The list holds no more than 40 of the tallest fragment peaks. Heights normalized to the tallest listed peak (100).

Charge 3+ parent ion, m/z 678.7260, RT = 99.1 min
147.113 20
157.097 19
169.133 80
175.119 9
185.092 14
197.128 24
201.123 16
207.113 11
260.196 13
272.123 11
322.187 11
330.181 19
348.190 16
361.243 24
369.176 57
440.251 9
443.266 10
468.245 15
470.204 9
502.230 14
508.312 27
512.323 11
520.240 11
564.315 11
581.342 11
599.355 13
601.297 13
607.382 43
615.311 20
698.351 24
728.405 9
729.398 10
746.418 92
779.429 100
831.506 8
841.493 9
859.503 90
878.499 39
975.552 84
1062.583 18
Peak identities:
ion	m/z
y1	147.11
y2	260.20
y3	361.24
y4	508.31
y5	607.38
y7	779.43
y8	878.50
y9	975.55
y10	1062.58
b5	512.32
b6	599.36
b7	746.42
b8	859.50
b6-18	581.34
b7-18	728.41
b7-17	729.40
b8-18	841.49
a8	831.51
int(VG)	157.10
int(PV-28)	169.13
int(SP)	185.09
int(PV)	197.13
int(LS)	201.12
int(VGD)	272.12
int(SFL-18)	330.18
int(SFL)	348.19
int(PVGD)	369.18
int(PVGDV)	468.25
int(PVGDVF)	615.31
Possible identities:
1. KLQAASFLLSPVGDVFTIK - 0.99
Modified residues: none
Elemental formula: C96H156N22O26
Theoretical neutral mass: 2033.1561 Da
Error: +0.0 ppm
Explained intensity: 87%
Cleavages seen: 13 of 18

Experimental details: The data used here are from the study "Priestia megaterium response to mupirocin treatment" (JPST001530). The sample was sourced from Priestia megaterium NBRC 15308 = ATCC 14581. Digested with trypsin. Tandem mass spectra were obtained on Q Exactive.